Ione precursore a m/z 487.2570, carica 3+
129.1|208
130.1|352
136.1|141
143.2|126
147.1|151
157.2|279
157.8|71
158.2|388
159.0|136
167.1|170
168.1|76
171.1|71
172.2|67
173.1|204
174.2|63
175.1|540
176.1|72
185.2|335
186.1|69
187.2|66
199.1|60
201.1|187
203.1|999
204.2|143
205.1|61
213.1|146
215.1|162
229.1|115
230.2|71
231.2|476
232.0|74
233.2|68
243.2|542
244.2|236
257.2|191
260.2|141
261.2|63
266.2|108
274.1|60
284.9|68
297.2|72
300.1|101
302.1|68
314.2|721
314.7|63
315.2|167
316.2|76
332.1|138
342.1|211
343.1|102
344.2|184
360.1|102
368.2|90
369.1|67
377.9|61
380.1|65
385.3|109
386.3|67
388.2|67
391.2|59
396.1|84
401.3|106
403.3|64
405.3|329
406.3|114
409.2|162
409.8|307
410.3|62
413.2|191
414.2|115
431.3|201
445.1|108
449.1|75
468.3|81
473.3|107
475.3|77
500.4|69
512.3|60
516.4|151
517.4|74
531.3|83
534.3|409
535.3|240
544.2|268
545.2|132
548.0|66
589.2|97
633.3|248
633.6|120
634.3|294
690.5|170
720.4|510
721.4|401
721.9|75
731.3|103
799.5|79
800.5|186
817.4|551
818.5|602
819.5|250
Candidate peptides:
* MVIEAVPSVEMVR (near certain)
Mods: none
Molecular formula: C63H110N16O19S2
Monoisotopic mass: 1458.7575 Da
Precursor mass error: -5.7 ppm
Share of listed intensity explained: 30%
Cleavages seen: 10 of 12
Residues the ladder does not order: M1-V2, M11-V12
Matched peaks:
175.1  y1
203.1  a2
213.1  b2-H2O
231.2  b2
257.2  y2-NH3
344.2  b3
388.2  y3-NH3
405.3  y3
406.3  y3 iso1
409.2  y7++
473.3  b4
534.3  y4
544.2  b5
633.3  y5
720.4  y6
817.4  y7

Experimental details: The material is from Prymnesium parvum. The sample: strain: 12B1; material: lyophilized cell pellet; extract: tryptic peptides (urea/SDS lysate). Protease: trypsin. Instrument: Orbitrap Fusion (fragmentation by HCD). Low-resolution MS/MS; allow 0.5 m/z on fragment masses.